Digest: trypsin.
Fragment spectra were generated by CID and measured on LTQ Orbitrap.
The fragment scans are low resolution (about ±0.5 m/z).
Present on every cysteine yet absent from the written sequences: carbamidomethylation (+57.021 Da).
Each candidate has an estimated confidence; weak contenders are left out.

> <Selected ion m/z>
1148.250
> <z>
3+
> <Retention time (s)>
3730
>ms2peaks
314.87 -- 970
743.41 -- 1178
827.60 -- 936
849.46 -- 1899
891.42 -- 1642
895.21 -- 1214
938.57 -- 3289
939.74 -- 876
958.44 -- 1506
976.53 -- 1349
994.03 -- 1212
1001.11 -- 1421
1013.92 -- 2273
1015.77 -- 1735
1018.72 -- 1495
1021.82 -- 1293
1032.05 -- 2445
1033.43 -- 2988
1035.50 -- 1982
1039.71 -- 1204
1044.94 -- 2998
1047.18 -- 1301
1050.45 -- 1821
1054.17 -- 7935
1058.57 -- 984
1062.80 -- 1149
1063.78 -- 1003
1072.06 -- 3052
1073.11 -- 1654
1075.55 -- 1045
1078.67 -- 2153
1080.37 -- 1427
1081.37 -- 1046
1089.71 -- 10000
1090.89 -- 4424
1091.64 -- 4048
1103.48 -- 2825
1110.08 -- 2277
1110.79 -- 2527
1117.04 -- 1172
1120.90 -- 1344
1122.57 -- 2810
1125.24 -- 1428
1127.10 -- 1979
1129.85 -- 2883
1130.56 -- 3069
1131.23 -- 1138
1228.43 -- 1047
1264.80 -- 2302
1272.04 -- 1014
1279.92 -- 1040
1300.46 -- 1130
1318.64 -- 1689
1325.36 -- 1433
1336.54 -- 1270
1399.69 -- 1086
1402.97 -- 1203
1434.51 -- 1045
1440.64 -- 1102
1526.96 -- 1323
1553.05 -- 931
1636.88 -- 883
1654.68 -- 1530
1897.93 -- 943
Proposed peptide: YGSSAGNVGDEGGIAPDLQTPQEALDLIVEAINK with an M+1 precursor
Probability correct: 60%
Could also be: none of these (confidence 40%)
Fragment assignments:
m/z 1089.71: y20++
m/z 1054.17: y19++
m/z 1122.57: b23++
m/z 1318.64: b15-NH3
m/z 891.42: b10-NH3 or y16++
m/z 1325.36: y25++
m/z 895.21: b19++
m/z 994.03: b21++
m/z 1272.04: b26++
m/z 827.60: y15++
m/z 1553.05: y14
m/z 1636.88: y15-NH3